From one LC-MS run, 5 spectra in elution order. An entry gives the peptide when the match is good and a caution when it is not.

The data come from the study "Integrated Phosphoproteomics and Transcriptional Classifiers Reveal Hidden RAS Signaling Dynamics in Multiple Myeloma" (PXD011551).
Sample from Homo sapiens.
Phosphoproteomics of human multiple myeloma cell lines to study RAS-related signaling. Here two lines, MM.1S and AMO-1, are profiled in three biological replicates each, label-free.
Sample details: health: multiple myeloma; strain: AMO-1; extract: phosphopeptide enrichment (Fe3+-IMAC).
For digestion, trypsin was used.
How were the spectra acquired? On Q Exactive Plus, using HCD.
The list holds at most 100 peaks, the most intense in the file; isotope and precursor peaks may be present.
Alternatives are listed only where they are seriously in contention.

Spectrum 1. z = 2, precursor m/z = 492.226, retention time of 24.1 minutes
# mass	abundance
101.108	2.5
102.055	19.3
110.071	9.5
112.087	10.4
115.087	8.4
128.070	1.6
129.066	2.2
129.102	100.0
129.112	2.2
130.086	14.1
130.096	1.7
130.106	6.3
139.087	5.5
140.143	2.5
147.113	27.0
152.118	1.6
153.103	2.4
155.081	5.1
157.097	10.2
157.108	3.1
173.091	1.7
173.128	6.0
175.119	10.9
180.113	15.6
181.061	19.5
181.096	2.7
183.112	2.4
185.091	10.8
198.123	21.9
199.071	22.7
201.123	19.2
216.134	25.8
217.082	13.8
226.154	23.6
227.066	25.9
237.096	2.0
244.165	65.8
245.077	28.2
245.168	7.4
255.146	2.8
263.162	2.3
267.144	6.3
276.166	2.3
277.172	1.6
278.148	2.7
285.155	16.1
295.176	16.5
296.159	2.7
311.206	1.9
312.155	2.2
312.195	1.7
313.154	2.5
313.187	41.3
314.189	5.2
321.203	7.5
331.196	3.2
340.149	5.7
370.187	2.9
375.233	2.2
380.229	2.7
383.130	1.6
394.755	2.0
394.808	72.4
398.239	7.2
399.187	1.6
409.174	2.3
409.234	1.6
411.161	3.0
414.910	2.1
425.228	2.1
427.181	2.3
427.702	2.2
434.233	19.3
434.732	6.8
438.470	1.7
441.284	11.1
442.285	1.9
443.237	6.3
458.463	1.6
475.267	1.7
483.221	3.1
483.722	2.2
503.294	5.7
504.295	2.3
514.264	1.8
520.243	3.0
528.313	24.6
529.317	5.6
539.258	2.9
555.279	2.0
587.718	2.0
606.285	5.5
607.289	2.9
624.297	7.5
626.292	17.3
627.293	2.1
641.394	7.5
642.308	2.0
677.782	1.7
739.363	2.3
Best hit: EDLSKS(+79.97)PK [99%]
Modified residues: phosphorylation on S6; Molecular formula: C38H67N10O18P; Protein: Rho guanine nucleotide exchange factor 7 (ARHGEF7, Q14155); Observed mass: 982.437 Da
Ion assignments: 147.113 = y1; 244.165 = y2; 411.161 = y3; 539.258 = y4; 626.292 = y5; 739.363 = y6; 370.187 = y6++; 427.702 = y7++; 245.077 = b2; 129.102 = y1-H2O; 130.086 = y1-NH3; 226.154 = y2-H2O; 313.187 = y3-H3PO4; 441.284 = y4-H3PO4; 528.313 = y5-H3PO4; 641.394 = y6-H3PO4; 321.203 = y6-H3PO4++; 227.066 = b2-H2O; 340.149 = b3-H2O; 427.181 = b4-H2O; 555.279 = b5-H2O; 278.148 = b5-H2O++; 642.308 = b6-H3PO4; 102.055 = a1; 217.082 = a2; 443.237 = prec-H3PO4++; 483.221 = prec-H2O++; 383.130 = int(SKS(+79.97)); 101.108 = K immonium; 245.168 = y2 isotope; 314.189 = y3-H3PO4 isotope; 442.285 = y4-H3PO4 isotope; 483.722 = prec-H2O++ isotope; 529.317 = y5-H3PO4 isotope; 627.293 = y5 isotope

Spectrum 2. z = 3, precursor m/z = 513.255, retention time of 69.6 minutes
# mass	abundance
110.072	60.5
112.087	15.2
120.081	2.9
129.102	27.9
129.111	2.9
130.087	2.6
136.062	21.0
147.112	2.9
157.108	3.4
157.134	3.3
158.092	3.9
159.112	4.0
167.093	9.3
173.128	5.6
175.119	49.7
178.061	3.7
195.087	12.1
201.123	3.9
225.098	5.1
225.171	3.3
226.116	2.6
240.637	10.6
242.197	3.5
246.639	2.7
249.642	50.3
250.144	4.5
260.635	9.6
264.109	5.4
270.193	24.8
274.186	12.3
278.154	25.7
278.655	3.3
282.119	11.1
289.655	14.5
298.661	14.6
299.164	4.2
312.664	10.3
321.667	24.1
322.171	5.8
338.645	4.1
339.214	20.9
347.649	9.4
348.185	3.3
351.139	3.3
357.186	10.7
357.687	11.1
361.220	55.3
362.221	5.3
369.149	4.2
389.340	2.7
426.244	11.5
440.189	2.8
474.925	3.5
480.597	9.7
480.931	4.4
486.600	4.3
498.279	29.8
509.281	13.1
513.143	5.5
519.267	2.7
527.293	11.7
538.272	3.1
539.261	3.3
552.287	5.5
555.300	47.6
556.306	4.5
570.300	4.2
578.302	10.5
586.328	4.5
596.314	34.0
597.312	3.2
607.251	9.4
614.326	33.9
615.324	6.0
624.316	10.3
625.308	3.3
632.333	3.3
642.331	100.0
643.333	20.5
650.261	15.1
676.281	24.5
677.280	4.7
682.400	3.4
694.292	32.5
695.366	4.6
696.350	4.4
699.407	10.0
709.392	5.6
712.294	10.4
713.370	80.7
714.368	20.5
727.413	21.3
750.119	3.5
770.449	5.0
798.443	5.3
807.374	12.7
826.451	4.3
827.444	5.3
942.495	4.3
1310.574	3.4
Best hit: RLS(+79.97)STSLASGHSVR [70%]; or RLSS(+79.97)TSLASGHSVR [25%]
Protein: Serine/threonine-protein kinase D2 (PRKD2, Q9BZL6); Observed mass: 1536.743 Da
Ion assignments (top candidate): 175.119 = y1; 274.186 = y2; 361.220 = y3; 498.279 = y4; 249.642 = y4++; 555.300 = y5; 278.154 = y5++; 642.331 = y6; 321.667 = y6++; 713.370 = y7; 357.186 = y7++; 826.451 = y8; 270.193 = b2; 712.294 = b6; 157.108 = y1-H2O; 158.092 = y1-NH3; 240.637 = y4-H2O++; 538.272 = y5-NH3; 624.316 = y6-H2O; 625.308 = y6-NH3; 312.664 = y6-H2O++; 695.366 = y7-H2O; 696.350 = y7-NH3; 348.185 = y7-H2O++; 339.214 = b3-H3PO4; 426.244 = b4-H3PO4; 527.293 = b5-H3PO4; 607.251 = b5-H2O; 614.326 = b6-H3PO4; 694.292 = b6-H2O; 347.649 = b6-H2O++; 727.413 = b7-H3PO4; 807.374 = b7-H2O; 798.443 = b8-H3PO4; 942.495 = b10-H3PO4; 242.197 = a2; 480.597 = prec-H3PO4+++; 167.093 = int(GH-CO); 173.128 = int(SL-CO); 195.087 = int(GH); 201.123 = int(SL); 225.098 = int(HS); 264.109 = int(SGH-H2O); 282.119 = int(SGH); 369.149 = int(SGHS); 110.072 = H immonium; 112.087 = R-NH3 immonium; 250.144 = y4++ isotope; 278.655 = y5++ isotope; 322.171 = y6++ isotope; 362.221 = y3 isotope; 480.931 = prec-H3PO4+++ isotope; 556.306 = y5 isotope; 615.324 = b6-H3PO4 isotope; 643.333 = y6 isotope; 714.368 = y7 isotope

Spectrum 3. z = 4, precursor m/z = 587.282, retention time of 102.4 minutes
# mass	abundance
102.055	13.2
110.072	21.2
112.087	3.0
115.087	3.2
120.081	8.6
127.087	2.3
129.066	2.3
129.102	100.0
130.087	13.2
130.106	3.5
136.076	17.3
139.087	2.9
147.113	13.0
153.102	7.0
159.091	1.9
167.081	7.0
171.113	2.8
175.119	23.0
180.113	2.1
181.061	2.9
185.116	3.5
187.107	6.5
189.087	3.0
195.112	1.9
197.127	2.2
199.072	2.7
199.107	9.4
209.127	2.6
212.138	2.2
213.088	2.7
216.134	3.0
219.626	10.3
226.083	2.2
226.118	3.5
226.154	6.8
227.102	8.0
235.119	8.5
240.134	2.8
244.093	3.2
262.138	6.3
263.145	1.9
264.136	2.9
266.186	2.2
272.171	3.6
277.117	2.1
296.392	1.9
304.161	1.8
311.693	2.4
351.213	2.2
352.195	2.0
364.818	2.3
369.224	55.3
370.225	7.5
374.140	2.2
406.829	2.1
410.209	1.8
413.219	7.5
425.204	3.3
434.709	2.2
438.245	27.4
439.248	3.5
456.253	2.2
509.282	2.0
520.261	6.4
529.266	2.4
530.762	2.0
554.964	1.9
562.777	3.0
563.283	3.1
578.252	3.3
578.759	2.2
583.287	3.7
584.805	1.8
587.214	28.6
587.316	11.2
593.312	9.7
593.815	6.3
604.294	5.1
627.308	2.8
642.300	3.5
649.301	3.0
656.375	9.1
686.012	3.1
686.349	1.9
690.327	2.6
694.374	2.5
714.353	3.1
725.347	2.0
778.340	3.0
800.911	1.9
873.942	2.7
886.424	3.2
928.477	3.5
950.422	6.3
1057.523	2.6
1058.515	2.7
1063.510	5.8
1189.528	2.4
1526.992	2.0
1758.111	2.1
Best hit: KPEM(+15.99)FETAIKESTSSKS(+79.97)PPR [80%]; or KPEM(+15.99)FETAIKESTS(+79.97)SKSPPR [5%]; or KPEM(+15.99)FETAIKESTSS(+79.97)KSPPR [5%]
Protein: General transcription factor II-I (GTF2I, P78347); Observed mass: 2345.099 Da
Ion assignments (top candidate): 175.119 = y1; 272.171 = y2; 369.224 = y3; 185.116 = y3++; 578.252 = y10++; 642.300 = y11++; 226.154 = b2; 649.301 = b5; 778.340 = b6; 950.422 = b8; 1063.510 = b9; 604.294 = b16+++; 351.213 = y3-H2O; 352.195 = y3-NH3; 438.245 = y4-H3PO4; 219.626 = y4-H3PO4++; 928.477 = y9-H3PO4; 1057.523 = y10-H3PO4; 529.266 = y10-H3PO4++; 593.312 = y11-H3PO4++; 690.327 = y12-NH3++; 725.347 = y13-H2O++; 873.942 = y16-H3PO4++; 209.127 = b2-NH3; 886.424 = b8-CH4SO; 562.777 = prec-H3PO4++++; 374.140 = int(PEM(+15.99)); 102.055 = E immonium; 112.087 = R-NH3 immonium; 120.081 = F immonium; 370.225 = y3 isotope; 439.248 = y4-H3PO4 isotope; 578.759 = y10++ isotope; 593.815 = y11-H3PO4++ isotope

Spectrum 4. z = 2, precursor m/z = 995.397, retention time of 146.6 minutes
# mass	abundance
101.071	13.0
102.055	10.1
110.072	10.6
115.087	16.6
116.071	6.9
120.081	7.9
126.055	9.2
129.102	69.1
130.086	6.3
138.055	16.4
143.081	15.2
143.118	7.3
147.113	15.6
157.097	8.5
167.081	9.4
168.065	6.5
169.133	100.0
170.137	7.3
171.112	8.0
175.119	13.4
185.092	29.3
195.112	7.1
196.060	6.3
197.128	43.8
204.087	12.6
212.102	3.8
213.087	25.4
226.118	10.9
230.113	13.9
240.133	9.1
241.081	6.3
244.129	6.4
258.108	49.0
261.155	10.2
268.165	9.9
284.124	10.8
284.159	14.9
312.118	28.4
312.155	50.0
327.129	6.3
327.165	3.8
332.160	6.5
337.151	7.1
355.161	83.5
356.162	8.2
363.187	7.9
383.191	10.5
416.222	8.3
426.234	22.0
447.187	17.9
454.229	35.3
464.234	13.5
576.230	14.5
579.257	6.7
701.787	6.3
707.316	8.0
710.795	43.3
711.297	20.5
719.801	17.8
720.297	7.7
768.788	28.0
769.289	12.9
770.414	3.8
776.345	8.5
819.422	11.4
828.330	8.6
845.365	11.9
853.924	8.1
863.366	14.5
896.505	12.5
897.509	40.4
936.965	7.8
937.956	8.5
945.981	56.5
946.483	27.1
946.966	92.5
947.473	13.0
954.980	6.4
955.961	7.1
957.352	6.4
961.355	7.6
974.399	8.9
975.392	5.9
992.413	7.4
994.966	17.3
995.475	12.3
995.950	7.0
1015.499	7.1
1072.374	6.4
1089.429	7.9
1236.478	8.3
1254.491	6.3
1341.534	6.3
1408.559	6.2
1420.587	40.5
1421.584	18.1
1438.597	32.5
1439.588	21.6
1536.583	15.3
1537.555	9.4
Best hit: AADPVPSFDESS(+79.97)QDTSEK [75%]; or AADPVPSFDES(+79.97)SQDTSEK [15%]
Protein: ATPase family AAA domain-containing protein 5 (ATAD5, Q96QE3); Observed mass: 1988.779 Da
Ion assignments (top candidate): 147.113 = y1; 363.187 = y3; 464.234 = y4; 579.257 = y5; 707.316 = y6; 961.355 = y8; 1536.583 = y13; 768.788 = y13++; 143.081 = b2; 258.108 = b3; 355.161 = b4; 454.229 = b5; 129.102 = y1-H2O; 130.086 = y1-NH3; 776.345 = y7-H3PO4; 863.366 = y8-H3PO4; 992.413 = y9-H3PO4; 1072.374 = y9-H2O; 1341.534 = y12-H3PO4; 1438.597 = y13-H3PO4; 719.801 = y13-H3PO4++; 337.151 = b4-H2O; 115.087 = a2; 230.113 = a3; 327.165 = a4; 426.234 = a5; 284.124 = int(ADP); 284.159 = int(VPS); 312.155 = int(DPV); 332.160 = int(PSF); 383.191 = int(ADPV); 447.187 = int(PSFD); 576.230 = int(PSFDE); 101.071 = Q immonium; 102.055 = E immonium; 120.081 = F immonium; 356.162 = b4 isotope; 720.297 = y13-H3PO4++ isotope; 769.289 = y13++ isotope; 1439.588 = y13-H3PO4 isotope

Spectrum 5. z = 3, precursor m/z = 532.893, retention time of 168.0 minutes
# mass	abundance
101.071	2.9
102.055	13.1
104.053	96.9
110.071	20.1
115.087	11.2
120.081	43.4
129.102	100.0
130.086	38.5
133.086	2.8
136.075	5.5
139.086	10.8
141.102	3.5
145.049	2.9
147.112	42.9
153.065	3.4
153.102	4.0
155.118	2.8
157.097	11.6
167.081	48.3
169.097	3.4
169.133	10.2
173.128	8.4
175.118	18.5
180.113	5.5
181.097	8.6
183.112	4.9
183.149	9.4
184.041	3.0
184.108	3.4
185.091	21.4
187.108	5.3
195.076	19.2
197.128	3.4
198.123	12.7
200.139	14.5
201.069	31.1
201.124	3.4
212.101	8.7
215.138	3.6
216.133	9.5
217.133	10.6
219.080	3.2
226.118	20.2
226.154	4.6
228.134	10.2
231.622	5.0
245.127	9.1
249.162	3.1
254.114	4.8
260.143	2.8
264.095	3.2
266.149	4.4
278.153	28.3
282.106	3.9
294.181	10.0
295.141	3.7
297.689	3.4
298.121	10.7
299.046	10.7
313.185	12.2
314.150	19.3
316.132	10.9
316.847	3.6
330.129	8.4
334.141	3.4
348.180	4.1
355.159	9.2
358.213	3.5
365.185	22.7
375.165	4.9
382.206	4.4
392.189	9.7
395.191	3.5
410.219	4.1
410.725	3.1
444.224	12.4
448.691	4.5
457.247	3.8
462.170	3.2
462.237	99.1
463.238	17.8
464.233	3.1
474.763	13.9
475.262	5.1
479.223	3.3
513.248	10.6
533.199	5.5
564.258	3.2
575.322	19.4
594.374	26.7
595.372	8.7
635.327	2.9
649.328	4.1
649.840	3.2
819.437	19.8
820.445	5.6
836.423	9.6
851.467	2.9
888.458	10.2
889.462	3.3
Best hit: MS(+79.97)PSKS(+79.97)PFLPSMK [85%]; or MSPS(+79.97)KS(+79.97)PFLPSMK [10%]
Modified residues: phosphorylation on S2 and phosphorylation on S6; Molecular formula: C64H107N15O24P2S2; Protein: AT-rich interactive domain-containing protein 1B (ARID1B, Q8NFD5); Observed mass: 1595.657 Da
Ion assignments (top candidate): 147.112 = y1; 278.153 = y2; 365.185 = y3; 462.237 = y4; 231.622 = y4++; 575.322 = y5; 819.437 = y7; 410.219 = y7++; 299.046 = b2; 129.102 = y1-H2O; 130.086 = y1-NH3; 260.143 = y2-H2O; 444.224 = y4-H2O; 888.458 = y8-H3PO4; 201.069 = b2-H3PO4; 298.121 = b3-H3PO4; 513.248 = b5-H3PO4; 157.097 = int(PS-CO); 167.081 = int(PS-H2O); 185.091 = int(PS); 198.123 = int(SK-H2O); 216.133 = int(SK); 217.133 = int(PF-CO); 219.080 = int(SM); 245.127 = int(PF); 313.185 = int(PSK); 316.132 = int(PSM); 358.213 = int(PFL); 104.053 = M immonium; 120.081 = F immonium; 463.238 = y4 isotope; 820.445 = y7 isotope; 889.462 = y8-H3PO4 isotope